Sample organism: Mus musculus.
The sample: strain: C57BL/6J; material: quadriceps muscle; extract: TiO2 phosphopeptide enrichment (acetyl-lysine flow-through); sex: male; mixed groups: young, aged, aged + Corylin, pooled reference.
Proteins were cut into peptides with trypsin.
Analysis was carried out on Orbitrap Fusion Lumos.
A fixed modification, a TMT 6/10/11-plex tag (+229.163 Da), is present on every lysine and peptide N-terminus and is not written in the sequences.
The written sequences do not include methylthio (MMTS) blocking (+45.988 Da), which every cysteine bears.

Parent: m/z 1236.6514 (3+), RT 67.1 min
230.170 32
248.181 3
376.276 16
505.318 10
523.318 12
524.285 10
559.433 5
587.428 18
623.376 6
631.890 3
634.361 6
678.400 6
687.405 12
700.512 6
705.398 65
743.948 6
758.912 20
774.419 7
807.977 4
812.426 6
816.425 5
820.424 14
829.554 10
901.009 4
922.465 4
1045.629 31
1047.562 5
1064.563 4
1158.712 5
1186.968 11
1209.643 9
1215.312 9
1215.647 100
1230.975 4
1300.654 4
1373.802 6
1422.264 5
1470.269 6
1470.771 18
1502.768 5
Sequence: KLETDISQIQGEM[Oxidation]EDIVQEARN[Deamidated]AEEK
Reliability: very strong
Precursor error: +3.9 ppm
Share of listed intensity explained: 64%
Backbone bonds with an ion: 18 of 25
Neutral mass: 3706.932 Da
Residues whose order the peaks leave open: T4-D5, G11-E12, M13-E14, I16-E19, A20-R21
Matched peaks:
230.170 32 cleaved tag
248.181 3 unknown
376.276 16 y1+
505.318 10 y2+
523.318 12 b5++
524.285 10 y7++
559.433 5 a1+
587.428 18 b1+
623.376 6 b7++
631.890 3 unknown
634.361 6 y3+
678.400 6 b8-H2O++
687.405 12 b8++
700.512 6 b2+
705.398 65 y4+
743.948 6 b9++
758.912 20 y11++
774.419 7 unknown
807.977 4 b10++
812.426 6 unknown
816.425 5 y12++
820.424 14 y5+
829.554 10 b3+
901.009 4 b12++
922.465 4 unknown
1045.629 31 b5+
1047.562 5 y7+
1064.563 4 unknown
1158.712 5 b6+
1186.968 11 unknown
1209.643 9 unknown
1215.312 9 p-CH4SO+++
1215.647 100 unknown
1230.975 4 p-NH3+++
1300.654 4 unknown
1373.802 6 b8+
1422.264 5 unknown
1470.269 6 unknown
1470.771 18 unknown
1502.768 5 unknown